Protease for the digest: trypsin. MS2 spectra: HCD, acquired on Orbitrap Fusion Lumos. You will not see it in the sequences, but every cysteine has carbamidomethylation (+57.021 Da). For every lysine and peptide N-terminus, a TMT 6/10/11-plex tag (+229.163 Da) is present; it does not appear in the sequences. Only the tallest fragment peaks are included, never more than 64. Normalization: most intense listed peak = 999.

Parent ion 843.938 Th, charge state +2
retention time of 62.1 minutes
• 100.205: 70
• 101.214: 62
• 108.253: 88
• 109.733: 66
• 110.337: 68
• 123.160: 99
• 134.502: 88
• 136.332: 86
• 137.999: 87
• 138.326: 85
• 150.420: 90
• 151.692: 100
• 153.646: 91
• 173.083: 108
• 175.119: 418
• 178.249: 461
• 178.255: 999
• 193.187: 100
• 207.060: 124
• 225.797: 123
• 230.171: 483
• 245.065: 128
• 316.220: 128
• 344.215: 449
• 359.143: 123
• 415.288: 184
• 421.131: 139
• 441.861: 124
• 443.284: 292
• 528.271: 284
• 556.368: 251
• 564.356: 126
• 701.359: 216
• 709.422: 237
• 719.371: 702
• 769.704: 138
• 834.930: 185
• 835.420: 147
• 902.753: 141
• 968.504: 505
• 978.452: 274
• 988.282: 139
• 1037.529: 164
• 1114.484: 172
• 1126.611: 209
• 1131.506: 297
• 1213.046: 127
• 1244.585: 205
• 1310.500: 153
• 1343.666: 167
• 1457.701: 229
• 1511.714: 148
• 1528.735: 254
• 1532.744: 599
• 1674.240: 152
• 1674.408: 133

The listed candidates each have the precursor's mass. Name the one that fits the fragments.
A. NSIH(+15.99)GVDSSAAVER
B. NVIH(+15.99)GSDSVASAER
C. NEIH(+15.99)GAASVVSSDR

Final answer: B, NVIH(+15.99)GSDSVASAER. Series b and y, matched ions: 6 for A, 12 for B and 3 for C.

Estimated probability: 0.90
Fragment assignments:
y1	175.119
y7	719.371
y10	978.452
y11	1131.506
y12	1244.585
y13	1343.666
b1	344.215
b2	443.284
b3	556.368
b4	709.422
b7	968.504
b8²⁺	528.271
y7-H2O	701.359
y11-NH3	1114.484
b8-H2O	1037.529
a1	316.220
a2	415.288
parent-H2O²⁺	834.930
parent-NH3²⁺	835.420
whole tag	230.171